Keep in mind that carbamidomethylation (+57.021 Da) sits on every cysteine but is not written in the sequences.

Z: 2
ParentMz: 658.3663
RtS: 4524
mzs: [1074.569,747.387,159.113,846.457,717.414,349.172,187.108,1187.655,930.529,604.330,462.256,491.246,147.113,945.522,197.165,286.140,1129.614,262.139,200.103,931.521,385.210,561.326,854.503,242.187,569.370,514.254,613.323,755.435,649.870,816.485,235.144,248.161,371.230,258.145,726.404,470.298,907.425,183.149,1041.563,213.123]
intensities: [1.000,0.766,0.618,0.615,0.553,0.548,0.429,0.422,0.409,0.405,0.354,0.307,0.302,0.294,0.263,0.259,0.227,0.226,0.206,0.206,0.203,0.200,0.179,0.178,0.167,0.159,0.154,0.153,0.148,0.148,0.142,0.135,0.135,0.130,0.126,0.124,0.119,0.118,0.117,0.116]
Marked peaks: y1 147.113 | y2 248.161 | y4 491.246 | y5 604.330 | y6 717.414 | y7 816.485 | y8 930.529 | y10 1129.614 | b2 187.108 | b3 258.145 | y9-NH3 1041.563 | a2 159.113
Assignment: SVAQNVILNETK
Confidence in the match: firm, 99%
PTMs: none
Elemental formula: C56H98N16O20
Matched intensity: 33%
Cleavages seen: 9 of 11
Species: Bdellovibrio bacteriovorus
Residues the ladder does not order: S1-V2, N9-E10

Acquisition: Conditions of this sample: organism: Bdellovibrio bacteriovorus; material: cells; extract: whole cell extract; method: Q Exactive, HCD, 120 min gradient. Proteolytic enzyme: trypsin. Precursor fragmentation: HCD.